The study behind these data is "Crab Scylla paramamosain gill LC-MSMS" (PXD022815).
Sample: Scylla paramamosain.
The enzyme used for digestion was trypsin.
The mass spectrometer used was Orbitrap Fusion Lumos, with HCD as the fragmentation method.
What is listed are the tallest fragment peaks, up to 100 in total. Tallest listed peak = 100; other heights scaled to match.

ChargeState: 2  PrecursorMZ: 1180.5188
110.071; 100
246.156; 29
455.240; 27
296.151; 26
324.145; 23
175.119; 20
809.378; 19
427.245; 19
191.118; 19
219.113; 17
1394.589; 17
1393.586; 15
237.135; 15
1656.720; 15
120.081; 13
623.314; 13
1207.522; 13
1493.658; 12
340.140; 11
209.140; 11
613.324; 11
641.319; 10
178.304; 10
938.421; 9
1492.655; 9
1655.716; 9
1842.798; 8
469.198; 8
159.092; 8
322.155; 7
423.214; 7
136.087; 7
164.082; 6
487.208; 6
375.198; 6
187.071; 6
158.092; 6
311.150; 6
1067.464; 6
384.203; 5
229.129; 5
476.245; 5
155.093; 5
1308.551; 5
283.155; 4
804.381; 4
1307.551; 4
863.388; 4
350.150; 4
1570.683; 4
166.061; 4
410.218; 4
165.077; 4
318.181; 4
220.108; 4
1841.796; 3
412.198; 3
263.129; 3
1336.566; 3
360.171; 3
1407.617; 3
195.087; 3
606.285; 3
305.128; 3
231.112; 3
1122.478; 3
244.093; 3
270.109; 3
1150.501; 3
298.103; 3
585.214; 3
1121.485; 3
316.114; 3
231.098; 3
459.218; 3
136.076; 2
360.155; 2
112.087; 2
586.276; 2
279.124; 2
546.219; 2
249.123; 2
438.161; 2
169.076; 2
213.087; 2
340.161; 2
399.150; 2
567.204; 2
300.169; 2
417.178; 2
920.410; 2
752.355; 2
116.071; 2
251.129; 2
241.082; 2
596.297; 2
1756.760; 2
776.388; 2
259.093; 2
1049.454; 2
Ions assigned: 175.12 is y1; 246.16 is y2; 375.20 is y3; 476.25 is y4; 623.31 is y5; 752.36 is y6; 809.38 is y7; 938.42 is y8; 1067.46 is y9; 219.11 is b2; 318.18 is b3; 455.24 is b4; 641.32 is b5; 804.38 is b6; 158.09 is y1-NH3; 229.13 is y2-NH3; 459.22 is y4-NH3; 606.29 is y5-NH3; 920.41 is y8-H2O; 1049.45 is y9-H2O; 1150.50 is y10-CH4SO; 1207.52 is y11-CH4SO; 1336.57 is y12-CH4SO; 1393.59 is y13-CH4SO; 1492.66 is y14-CH4SO; 1655.72 is y15-CH4SO; 1841.80 is y16-CH4SO; 300.17 is b3-H2O; 191.12 is a2; 427.25 is a4; 613.32 is a5; 776.39 is a6; 187.07 is internal-GE; 209.14 is internal-VH-CO; 213.09 is internal-TE-H2O; 231.10 is internal-TE; 231.11 is internal-FT-H2O; 237.14 is internal-VH; 241.08 is internal-EE-H2O; 244.09 is internal-GEG; 249.12 is internal-FT; 259.09 is internal-EE; 296.15 is internal-HW-CO; 298.10 is internal-EEG-H2O; 316.11 is internal-EEG; 322.16 is internal-WY-CO; 324.15 is internal-HW; 350.15 is internal-WY; 384.20 is internal-FVH; 423.21 is internal-VHW; 487.21 is internal-HWY; 586.28 is internal-VHWY; 110.07 is immonium H; 112.09 is immonium R-NH3; 120.08 is immonium F; 136.08 is immonium Y; 159.09 is immonium W; 1394.59 is y13-CH4SO isotope; 1493.66 is y14-CH4SO isotope; 1656.72 is y15-CH4SO isotope
Peptide candidates:
  AFVHWYVGEGM[Oxidation]EEGEFTEAR - high
PTMs: oxidation on M11; Formula: C106H146N26O34S; Precursor error: +0.6 ppm; Intensity explained: 80%; Bond coverage: 14 of 19; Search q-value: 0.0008